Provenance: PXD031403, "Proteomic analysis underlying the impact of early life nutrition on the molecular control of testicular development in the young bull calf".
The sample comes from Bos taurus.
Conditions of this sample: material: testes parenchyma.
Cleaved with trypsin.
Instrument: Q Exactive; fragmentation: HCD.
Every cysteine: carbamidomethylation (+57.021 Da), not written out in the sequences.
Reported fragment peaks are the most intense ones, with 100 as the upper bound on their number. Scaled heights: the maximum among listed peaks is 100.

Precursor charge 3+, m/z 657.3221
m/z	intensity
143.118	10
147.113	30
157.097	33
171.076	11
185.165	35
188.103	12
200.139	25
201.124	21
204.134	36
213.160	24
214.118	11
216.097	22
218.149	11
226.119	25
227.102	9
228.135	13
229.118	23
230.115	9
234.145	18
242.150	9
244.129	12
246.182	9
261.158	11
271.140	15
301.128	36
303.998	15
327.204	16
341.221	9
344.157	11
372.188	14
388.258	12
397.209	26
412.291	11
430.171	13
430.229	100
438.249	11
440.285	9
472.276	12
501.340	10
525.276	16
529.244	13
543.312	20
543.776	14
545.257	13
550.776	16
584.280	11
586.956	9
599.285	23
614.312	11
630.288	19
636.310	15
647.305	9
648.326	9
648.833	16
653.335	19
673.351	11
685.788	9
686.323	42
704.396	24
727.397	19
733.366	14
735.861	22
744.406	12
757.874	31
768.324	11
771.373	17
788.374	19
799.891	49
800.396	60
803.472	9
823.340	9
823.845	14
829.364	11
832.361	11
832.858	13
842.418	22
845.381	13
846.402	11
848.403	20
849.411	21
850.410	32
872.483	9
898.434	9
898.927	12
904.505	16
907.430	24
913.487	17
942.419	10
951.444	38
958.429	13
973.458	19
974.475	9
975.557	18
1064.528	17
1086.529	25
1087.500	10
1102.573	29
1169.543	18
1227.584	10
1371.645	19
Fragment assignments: y4 at 430.23; y15^2 iso1 at 800.40; y15^2 at 799.89; y12^2 at 686.32; y8 at 951.44; y2 at 204.13; b2 at 157.10; y16^2 at 850.41; y1 at 147.11; int(VGS-H2O) at 226.12; y17^2 at 907.43; y13^2 at 735.86; y7 at 788.37; y12 at 1371.65; y14^2 at 771.37; y9 at 1064.53; b3 at 271.14; b4 at 372.19; y5 at 545.26; int(GAV) at 228.14; y17-NH3^2 at 898.93; int(VGS) at 244.13; int(NTGA) at 344.16; y6 at 673.35; y10 at 1227.58; y17-H2O^2 at 898.43; int(TGA) at 230.12
Leading candidate: GVNTGAVGSYIYDKDPEGK (99%)
Formula: C86H132N22O31
Mass error: +0.8 ppm
Matched intensity: 38%
Protein: Cysteine-rich protein 2 (CRIP2, Q0VFX8)
Residues: 187-205
Organism: Bos taurus
Neutral mass: 1968.944 Da